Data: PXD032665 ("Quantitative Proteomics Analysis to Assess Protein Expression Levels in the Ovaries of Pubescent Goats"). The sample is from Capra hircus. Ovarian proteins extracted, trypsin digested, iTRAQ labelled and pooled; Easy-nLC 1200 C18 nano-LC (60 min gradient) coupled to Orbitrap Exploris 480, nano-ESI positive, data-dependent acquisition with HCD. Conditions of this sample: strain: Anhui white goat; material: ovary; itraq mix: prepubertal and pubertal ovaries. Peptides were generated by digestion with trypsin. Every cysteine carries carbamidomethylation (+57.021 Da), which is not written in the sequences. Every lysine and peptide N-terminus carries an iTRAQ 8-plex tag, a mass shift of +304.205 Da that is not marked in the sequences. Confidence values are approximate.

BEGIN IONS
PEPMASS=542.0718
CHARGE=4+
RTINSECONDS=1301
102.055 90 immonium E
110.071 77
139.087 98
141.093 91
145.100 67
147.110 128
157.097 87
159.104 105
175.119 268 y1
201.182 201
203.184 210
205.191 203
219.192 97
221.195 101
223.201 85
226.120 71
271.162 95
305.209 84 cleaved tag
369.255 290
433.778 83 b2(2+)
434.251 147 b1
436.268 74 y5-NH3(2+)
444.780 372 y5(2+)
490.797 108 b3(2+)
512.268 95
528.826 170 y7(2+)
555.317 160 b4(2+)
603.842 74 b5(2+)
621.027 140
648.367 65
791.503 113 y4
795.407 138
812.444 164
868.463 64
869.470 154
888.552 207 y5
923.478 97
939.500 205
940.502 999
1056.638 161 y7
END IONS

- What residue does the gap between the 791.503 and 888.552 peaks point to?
  The peaks are 97.049 apart, matching proline (P) with residue mass 97.053.

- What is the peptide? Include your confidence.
  EKNEPAPPSKR
Match confidence: 0.99

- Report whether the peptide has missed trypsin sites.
  2 found, after K2 and K10.

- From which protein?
  LDL receptor related protein associated protein 1 (A0A8C2RAK0), residues 40 to 50.

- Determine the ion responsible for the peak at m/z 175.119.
  m/z 175.119: y1, the last residue (R), charge 1+.